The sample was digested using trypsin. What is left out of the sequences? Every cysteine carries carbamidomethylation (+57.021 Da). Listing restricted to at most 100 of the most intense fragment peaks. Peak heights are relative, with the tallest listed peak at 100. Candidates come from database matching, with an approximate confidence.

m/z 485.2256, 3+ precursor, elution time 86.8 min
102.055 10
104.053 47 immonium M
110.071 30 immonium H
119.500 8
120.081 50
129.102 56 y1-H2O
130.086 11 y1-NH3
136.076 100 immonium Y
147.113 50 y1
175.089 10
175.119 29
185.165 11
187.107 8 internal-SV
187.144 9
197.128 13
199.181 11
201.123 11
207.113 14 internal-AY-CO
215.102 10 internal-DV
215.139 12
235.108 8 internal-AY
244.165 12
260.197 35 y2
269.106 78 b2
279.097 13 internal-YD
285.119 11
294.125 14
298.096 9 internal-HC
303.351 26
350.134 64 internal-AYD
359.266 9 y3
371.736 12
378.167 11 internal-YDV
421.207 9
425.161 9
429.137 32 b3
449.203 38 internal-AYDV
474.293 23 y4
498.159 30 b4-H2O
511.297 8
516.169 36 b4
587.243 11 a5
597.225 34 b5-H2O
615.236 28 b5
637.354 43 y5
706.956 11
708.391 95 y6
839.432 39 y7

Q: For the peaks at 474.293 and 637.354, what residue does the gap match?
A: The residue mass of tyrosine (Y) is 163.063, which matches the gap of 163.061.

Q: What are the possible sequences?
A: MHCSVMAYDVIK
Conf.: 99%
Lower-ranked matches: none close